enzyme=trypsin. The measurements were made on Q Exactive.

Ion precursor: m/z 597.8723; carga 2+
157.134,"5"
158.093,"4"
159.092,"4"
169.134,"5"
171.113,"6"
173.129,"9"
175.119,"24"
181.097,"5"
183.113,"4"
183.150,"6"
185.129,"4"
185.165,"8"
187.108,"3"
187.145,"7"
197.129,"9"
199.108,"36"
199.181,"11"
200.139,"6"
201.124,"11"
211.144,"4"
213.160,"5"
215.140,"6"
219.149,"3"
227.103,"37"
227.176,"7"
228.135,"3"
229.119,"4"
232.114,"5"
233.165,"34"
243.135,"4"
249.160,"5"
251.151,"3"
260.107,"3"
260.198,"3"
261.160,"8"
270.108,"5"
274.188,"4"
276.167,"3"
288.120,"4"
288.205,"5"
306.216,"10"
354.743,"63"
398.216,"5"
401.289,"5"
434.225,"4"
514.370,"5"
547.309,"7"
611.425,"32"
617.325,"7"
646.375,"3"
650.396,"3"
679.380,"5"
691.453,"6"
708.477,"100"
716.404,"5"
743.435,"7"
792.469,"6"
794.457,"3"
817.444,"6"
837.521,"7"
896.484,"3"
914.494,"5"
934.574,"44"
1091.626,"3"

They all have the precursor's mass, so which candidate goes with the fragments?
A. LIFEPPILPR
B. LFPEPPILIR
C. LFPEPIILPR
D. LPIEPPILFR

B, LFPEPPILIR. How many b and y ions does each candidate match? 2 for A, 11 for B, 8 for C and 2 for D.

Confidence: 99%
Ions assigned:
mz,ion
158.093,y1-NH3
175.119,y1
183.150,int PI-CO
199.108,int PE-CO
199.181,int IL-CO
211.144,int PI
227.103,int PE
227.176,int IL
233.165,a2
261.160,b2
288.205,y2
306.216,y5^2+
354.743,y6^2+
401.289,y3
514.370,y4
611.425,y5
691.453,y6-NH3
708.477,y6
837.521,y7
934.574,y8